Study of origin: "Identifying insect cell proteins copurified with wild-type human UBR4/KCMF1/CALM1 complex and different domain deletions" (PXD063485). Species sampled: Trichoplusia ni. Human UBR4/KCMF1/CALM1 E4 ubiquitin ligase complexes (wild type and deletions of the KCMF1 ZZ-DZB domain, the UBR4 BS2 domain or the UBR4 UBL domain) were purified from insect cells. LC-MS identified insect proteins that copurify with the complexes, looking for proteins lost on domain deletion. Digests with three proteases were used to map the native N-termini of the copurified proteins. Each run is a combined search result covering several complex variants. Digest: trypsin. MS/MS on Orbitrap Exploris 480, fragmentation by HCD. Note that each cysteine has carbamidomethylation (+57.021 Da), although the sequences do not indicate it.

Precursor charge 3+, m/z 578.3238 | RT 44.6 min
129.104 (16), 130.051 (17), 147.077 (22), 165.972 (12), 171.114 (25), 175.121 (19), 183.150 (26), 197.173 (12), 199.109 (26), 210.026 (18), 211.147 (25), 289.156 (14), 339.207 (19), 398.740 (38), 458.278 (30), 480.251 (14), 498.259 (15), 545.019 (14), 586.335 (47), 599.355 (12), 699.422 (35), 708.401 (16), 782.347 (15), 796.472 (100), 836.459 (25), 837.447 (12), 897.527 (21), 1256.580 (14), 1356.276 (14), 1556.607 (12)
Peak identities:
171.114 → a2
175.121 → y1
183.150 → internal-PL-28
199.109 → b2
211.147 → internal-PL
339.207 → internal-PLQ
398.740 → y7^2
458.278 → y4
480.251 → b5-18
498.259 → b5
586.335 → y5
699.422 → y6
708.401 → b7
796.472 → y7
836.459 → b8
897.527 → y8
Possible peptides:
1. TPTPTPLQTPLQSPVR	99%
PTMs: none; Theoretical neutral mass: 1731.9519 Da; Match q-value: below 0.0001; From protein: Protein 4.1 homolog isoform X1 (LOC113494423, A0A7E5VJS5); Protein positions: 2029-2044; Protein's organism: Trichoplusia ni; Observed mass: 1731.950 Da